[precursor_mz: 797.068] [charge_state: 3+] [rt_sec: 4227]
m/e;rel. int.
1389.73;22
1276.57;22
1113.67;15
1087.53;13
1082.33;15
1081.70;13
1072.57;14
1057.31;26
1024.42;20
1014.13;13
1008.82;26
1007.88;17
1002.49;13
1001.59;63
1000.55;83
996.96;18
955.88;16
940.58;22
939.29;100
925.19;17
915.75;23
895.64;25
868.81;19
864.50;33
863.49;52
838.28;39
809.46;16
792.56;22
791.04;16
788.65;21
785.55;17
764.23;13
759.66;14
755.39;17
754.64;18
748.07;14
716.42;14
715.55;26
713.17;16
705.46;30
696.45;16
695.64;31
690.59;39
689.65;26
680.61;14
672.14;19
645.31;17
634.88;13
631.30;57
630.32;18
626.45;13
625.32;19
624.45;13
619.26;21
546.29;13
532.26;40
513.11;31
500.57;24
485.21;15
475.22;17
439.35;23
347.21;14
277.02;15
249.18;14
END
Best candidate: IYVHSDVADEFIHAFVAQAEK (99%)
Monoisotopic mass: 2388.1750 Da; Intensity explained: 50%; Cleavages seen: 15 of 20; From protein: Succinate-semialdehyde dehydrogenase (L860_04355, A0A9X5LU72); Location: 306-326; Taxon: Cutibacterium granulosum; Measured neutral mass: 2388.182 Da; Order not fixed by the main ion series: Y2-V3, A8-E10, A19-K21
Annotated peaks: {"y17^2": 939.29, "y9": 1000.55, "y9 13C": 1001.59, "y11^2": 631.30, "y8": 863.49, "y15^2": 838.28, "y8 13C": 864.50, "y12^2 or b12^2": 695.64, "b19^3 or y19^3": 705.46, "y19^2 or b19^2": 1057.31, "y16^2": 895.64, "y7": 792.56, "y12 or b12": 1389.73, "b11": 1276.57, "y14^2": 788.65, "y18^3": 672.14, "y6": 645.31, "y4": 475.22, "y10": 1113.67, "a2": 249.18, "y20^3": 759.66, "y3": 347.21, "y5": 546.29, "b13^2": 764.23}

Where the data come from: The analysed material came from Cutibacterium granulosum DSM 20700. Proteins were digested with trypsin. MS2 spectra: CID, acquired on Orbitrap Fusion Lumos. Fragments were measured at unit resolution, so match them within 0.5 m/z.